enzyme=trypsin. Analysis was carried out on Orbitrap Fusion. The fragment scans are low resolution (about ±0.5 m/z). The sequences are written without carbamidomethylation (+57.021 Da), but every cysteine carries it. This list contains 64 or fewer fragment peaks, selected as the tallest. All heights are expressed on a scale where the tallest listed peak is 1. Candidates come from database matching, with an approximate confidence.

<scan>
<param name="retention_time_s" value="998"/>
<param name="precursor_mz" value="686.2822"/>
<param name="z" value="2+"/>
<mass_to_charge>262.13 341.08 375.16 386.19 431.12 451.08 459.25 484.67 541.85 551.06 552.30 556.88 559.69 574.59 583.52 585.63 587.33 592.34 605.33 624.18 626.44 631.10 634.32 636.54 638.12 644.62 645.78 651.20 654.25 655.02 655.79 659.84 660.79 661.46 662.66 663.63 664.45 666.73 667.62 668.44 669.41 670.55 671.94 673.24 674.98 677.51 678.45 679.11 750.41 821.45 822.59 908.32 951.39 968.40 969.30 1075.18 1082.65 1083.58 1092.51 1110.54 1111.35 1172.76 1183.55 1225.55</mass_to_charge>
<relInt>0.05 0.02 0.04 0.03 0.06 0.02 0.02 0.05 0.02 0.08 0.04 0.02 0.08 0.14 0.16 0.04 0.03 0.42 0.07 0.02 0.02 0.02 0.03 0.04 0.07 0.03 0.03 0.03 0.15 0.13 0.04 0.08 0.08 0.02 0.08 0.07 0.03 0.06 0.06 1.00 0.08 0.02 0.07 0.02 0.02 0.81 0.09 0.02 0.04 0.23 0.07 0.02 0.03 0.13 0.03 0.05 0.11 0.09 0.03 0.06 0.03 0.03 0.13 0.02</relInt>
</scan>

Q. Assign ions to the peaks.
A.
ion	m/z
y3	375.16
b4-H2O	386.19
y10-H2O(2+)	583.52
y5-H2O	587.33
y10(2+)	592.34
y5	605.33
parent-H2O(2+)	677.51
b7-NH3	750.41
y7	821.45
y7+i	822.59
y8-NH3	951.39
y8	968.40
y8+i	969.30
y9	1082.65
y9+i	1083.58
b10-H2O	1092.51
b10	1110.54
b10+i	1111.35
y10	1183.55
b11	1225.55

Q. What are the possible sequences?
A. STTNM(ox)SEDDIDK
Posterior probability: 0.99

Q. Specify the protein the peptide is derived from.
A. Chaperone protein DnaK (dnaK, A0AAC9QTZ0), residues 476 to 487.

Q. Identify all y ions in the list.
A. y3, y5, y7, y8, y9 and y10.

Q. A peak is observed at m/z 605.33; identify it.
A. The peak at m/z 605.33 is the ion y5, which here means the last 5 residues (DDIDK), charge 1+.

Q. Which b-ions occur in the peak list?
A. b10 and b11.